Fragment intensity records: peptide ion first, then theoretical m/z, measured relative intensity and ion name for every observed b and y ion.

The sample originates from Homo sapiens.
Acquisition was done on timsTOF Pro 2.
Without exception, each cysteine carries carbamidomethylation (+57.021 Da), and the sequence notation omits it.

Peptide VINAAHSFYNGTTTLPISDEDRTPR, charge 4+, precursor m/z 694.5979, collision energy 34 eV
373.219 (21%) y3+
387.199 (65%) y6++
544.770 (39%) y9++
587.786 (80%) b11++
593.297 (100%) y10++
606.336 (41%) b6+
638.309 (48%) b12++
649.839 (46%) y11++
700.362 (90%) y12++
750.886 (62%) y13++
801.410 (41%) y14++
829.921 (36%) y15++
840.436 (31%) b8+
886.942 (31%) y16++
968.474 (84%) y17++
1003.500 (26%) b9+
1088.533 (38%) y9+
1117.542 (21%) b10+
1154.054 (45%) y20++
1185.586 (30%) y10+

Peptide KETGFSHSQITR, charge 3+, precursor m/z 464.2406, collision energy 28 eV
371.204 (45%) y6++
389.251 (60%) y3+
394.190 (12%) b7++
516.765 (100%) y9++
517.309 (66%) y4+
558.278 (76%) b10++
563.282 (94%) b5+
567.289 (74%) y10++
604.341 (52%) y5+
608.801 (93%) b11++
631.810 (58%) y11++
650.314 (54%) b6+
741.400 (41%) y6+
828.432 (50%) y7+
975.501 (31%) y8+
1032.522 (40%) y9+

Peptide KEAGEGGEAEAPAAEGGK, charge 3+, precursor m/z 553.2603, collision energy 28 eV
261.156 (25%) y3+
315.148 (64%) b7++
315.166 (47%) y7++
350.685 (55%) y8++
379.669 (49%) b8++
386.203 (52%) b4+
390.198 (37%) y4+
415.188 (70%) b9++
415.206 (61%) y9++
461.235 (34%) y5+
479.709 (35%) b10++
515.228 (31%) b11++
515.246 (28%) b5+
532.273 (74%) y6+
572.267 (25%) b6+
629.289 (29%) b7+
629.325 (100%) y7+
700.362 (38%) y8+
758.332 (74%) b8+
829.369 (25%) b9+
829.405 (20%) y9+
900.442 (24%) y10+
958.411 (48%) b10+
1029.448 (18%) b11+
1029.485 (20%) y11+

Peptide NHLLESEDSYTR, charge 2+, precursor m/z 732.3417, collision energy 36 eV
252.109 (61%) b2+
365.193 (72%) b3+
478.277 (6%) b4+
526.262 (26%) y4+
607.320 (100%) b5+
857.364 (37%) y7+
986.406 (58%) y8+
1099.490 (50%) y9+
1188.517 (58%) b10+
1212.574 (36%) y10+

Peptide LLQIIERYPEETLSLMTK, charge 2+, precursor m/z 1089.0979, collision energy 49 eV
355.234 (100%) b3+
579.317 (53%) y5+
710.445 (64%) b6+
866.546 (59%) b7+
1384.747 (66%) b11+

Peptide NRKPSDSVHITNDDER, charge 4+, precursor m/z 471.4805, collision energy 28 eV
304.162 (53%) y2+
399.246 (75%) b3+
419.188 (63%) y3+
500.228 (70%) y8++
511.262 (96%) b9++
534.215 (89%) y4+
593.278 (78%) y10++
648.258 (52%) y5+
694.308 (72%) y12++
698.358 (37%) b6+
732.863 (100%) b13++
749.306 (65%) y6+
785.390 (54%) b7+
862.390 (43%) y7+
884.458 (65%) b8+

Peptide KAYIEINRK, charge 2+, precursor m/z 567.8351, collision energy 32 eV
417.257 (100%) y3+
530.341 (58%) y4+
772.468 (87%) y6+
832.456 (46%) b7+
935.531 (77%) y7+
988.557 (53%) b8+
1006.568 (49%) y8+

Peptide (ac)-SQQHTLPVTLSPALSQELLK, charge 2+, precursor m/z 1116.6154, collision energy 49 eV
373.281 (82%) y3+
386.167 (46%) b3+
502.324 (63%) y4+
523.226 (79%) b4+
624.274 (74%) b5+
717.414 (80%) y6+
737.358 (100%) b6+
830.498 (55%) y7+
933.479 (31%) b8+
998.588 (23%) y9+
1034.526 (52%) b9+
1085.620 (43%) y10+
1147.611 (38%) b10+
1198.704 (47%) y11+
1234.643 (46%) b11+
1299.752 (39%) y12+
1495.873 (44%) y14+
1608.957 (25%) y15+